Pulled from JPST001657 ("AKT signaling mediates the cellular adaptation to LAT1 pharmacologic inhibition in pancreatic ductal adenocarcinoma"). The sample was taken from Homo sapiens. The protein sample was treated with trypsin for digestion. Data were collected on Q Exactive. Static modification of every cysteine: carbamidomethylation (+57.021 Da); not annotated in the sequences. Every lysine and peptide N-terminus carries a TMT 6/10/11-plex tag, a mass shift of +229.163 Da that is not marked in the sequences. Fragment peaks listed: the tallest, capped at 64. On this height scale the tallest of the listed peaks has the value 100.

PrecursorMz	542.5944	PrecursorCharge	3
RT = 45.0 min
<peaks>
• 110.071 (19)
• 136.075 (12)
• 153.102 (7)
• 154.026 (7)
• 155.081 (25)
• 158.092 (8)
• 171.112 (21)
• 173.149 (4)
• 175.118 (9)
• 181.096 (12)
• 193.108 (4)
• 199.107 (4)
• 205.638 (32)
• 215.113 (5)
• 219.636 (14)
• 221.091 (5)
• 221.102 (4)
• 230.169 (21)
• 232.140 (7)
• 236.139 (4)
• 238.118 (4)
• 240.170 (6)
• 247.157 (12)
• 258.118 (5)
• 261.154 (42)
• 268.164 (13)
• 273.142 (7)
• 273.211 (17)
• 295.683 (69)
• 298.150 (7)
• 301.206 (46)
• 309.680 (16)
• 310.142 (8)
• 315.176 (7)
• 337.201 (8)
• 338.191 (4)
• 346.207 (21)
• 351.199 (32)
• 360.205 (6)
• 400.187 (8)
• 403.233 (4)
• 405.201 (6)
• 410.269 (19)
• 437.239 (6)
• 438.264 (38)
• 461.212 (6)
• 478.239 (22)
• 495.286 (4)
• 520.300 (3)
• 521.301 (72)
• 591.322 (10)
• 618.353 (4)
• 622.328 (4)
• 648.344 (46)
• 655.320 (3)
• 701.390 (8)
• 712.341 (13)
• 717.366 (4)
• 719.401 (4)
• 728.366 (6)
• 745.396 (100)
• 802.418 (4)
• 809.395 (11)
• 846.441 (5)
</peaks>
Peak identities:
110.071  H immonium
136.075  Y immonium
155.081  PG internal
158.092  y1-NH3
171.112  GI internal
175.118  y1
181.096  PT-H2O internal
199.107  PT internal
215.113  y2-NH3
219.636  b2²⁺
230.169  whole tag
232.140  y2
261.154  b3-H3PO4²⁺
268.164  PGI internal
273.211  a1
301.206  b1
309.680  b4-H3PO4²⁺
310.142  b3²⁺
315.176  y3-CH4SO
360.205  b5-H3PO4²⁺
400.187  b5-H2O²⁺
405.201  y7²⁺
410.269  a2
437.239  b7-H3PO4²⁺
438.264  b2
478.239  y4-CH4SO
521.301  b3-H3PO4
591.322  y5-CH4SO
618.353  b4-H3PO4
648.344  y6-CH4SO
655.320  y5
712.341  y6
719.401  b5-H3PO4
745.396  y7-CH4SO
809.395  y7
846.441  y8-CH4SO
Match: AHT[+79.9663]PTPGIYM[+15.9949]GR
Confidence: confident, 99%
PTMs: phosphorylation on T3 and oxidation on M10
Explained intensity: 70%
Cleavages seen: 8 of 11
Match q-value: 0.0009
Protein match: Transformer-2 protein homolog alpha (TRA2A, Q13595)
Location: 200-211
Organism: Homo sapiens